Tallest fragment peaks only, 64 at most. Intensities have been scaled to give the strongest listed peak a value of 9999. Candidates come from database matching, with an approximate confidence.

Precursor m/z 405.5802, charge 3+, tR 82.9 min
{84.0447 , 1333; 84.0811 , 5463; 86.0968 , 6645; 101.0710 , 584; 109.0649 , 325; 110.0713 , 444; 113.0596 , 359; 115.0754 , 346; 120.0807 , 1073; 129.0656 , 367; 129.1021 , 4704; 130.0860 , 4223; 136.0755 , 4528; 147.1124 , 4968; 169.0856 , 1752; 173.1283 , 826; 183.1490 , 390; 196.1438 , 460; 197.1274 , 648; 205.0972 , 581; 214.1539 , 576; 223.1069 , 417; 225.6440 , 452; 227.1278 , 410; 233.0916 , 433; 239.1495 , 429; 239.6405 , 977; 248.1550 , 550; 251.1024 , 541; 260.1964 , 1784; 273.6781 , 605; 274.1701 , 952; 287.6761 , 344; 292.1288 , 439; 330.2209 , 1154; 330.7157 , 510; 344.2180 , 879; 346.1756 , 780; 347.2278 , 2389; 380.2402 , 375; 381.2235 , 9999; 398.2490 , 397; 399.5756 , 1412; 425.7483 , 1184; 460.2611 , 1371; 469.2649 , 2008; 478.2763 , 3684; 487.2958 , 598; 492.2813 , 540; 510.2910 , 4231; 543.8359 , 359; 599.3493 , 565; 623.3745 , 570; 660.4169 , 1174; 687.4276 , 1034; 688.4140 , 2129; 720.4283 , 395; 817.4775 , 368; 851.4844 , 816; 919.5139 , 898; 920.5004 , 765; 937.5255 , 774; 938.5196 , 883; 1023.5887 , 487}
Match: QIRPPIYSLK, probability 99%
Modified residues: none; Elemental formula: C57H95N15O14; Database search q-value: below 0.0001; Neutral mass: 1213.719 Da; Residues whose order the peaks leave open: none
Peak annotations:
- 84.0447: Imm-Q-NH3
- 84.0811: Imm-K-NH3
- 86.0968: Imm-L/I
- 101.0710: a1
- 129.1021: y1-H2O
- 130.0860: y1-NH3
- 136.0755: Imm-Y
- 147.1124: y1
- 214.1539: a2
- 223.1069: internal YS-CO
- 233.0916: internal YS-H2O
- 239.1495: b4-H2O++
- 239.6405: b4-NH3++
- 248.1550: b4++
- 251.1024: internal YS
- 260.1964: y2
- 287.6761: b5-H2O++
- 344.2180: b6-H2O++
- 347.2278: y3
- 380.2402: b3-H2O
- 381.2235: b3-NH3
- 398.2490: b3
- 399.5756: precursor-H2O+++
- 425.7483: b7-H2O++
- 469.2649: b8-H2O++
- 487.2958: y8++
- 492.2813: y4-H2O
- 510.2910: y4
- 543.8359: y9++
- 623.3745: y5
- 687.4276: b6-H2O
- 688.4140: b6-NH3
- 720.4283: y6
- 817.4775: y7
- 937.5255: b8-H2O

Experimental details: Sample source (organism): Saccharomyces cerevisiae. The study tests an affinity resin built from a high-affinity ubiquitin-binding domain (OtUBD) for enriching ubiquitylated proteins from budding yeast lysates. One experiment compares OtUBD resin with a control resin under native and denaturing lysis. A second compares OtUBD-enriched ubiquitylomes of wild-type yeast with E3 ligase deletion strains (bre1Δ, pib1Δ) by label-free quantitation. Sample details: material: whole cell lysate, affinity pulldown eluate; medium: YPD; time: mid-exponential phase. The enzyme used for digestion was trypsin. Recorded on Q Exactive.